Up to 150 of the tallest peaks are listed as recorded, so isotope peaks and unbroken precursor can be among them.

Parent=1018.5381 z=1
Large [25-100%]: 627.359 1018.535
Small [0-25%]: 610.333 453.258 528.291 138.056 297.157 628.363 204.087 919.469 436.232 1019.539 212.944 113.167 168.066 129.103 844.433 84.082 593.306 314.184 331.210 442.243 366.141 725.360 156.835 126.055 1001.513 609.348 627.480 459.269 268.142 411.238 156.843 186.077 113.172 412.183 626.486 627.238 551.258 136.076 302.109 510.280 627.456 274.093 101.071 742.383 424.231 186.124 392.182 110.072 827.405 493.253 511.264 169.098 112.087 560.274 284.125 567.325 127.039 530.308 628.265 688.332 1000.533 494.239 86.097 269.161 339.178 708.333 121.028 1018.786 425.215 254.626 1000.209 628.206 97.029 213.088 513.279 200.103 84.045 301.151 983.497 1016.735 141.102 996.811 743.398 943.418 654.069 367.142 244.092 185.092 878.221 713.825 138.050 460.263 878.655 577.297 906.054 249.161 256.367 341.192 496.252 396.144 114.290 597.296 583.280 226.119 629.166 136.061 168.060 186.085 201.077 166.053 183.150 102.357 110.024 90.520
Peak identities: 331.210: y3 | 459.269: y4 | 530.308: y5 | 627.359: y6 | 742.383: y7 | 392.182: b3 | 560.274: b5 | 688.332: b6 | 844.433: b7 | 442.243: y4-NH3 | 513.279: y5-NH3 | 610.333: y6-NH3 | 725.360: y7-NH3 | 827.405: b7-NH3 | 249.161: a2 | 1000.533: prec-H2O | 1001.513: prec-NH3 | 1018.535: prec | 141.102: int PA-CO | 169.098: int PA | 185.092: int DP-CO | 200.103: int AQ | 213.088: int DP | 284.125: int DPA | 297.157: int PAQ | 412.183: int DPAQ | 453.258: int PAQR | 510.280: int PAQRG | 84.045: Imm-Q-NH3 | 86.097: Imm-L/I | 101.071: Imm-Q | 112.087: Imm-R-NH3 | 136.076: Imm-Y | 1019.539: prec isotope
Sequence: YLDPAQRGV 90%
PTMs: none | Elemental formula: C45H71N13O14 | Mass error: +6.4 ppm | Bonds covered: 6 of 8 | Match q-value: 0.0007 | Organism: Homo sapiens | Observed mass: 1017.531 Da | Residues whose order the peaks leave open: Y1-L2, G8-V9

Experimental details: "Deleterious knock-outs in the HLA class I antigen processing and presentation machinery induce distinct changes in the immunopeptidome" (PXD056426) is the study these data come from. In terms of species, the sample is from Homo sapiens. Sample details: strain: HAP1; material: cultured cells; extract: HLA class I immunopeptides (W6/32 immunoprecipitation). The peptides were not produced by a protease digestion step. Data were collected with HCD fragmentation on Q Exactive HF.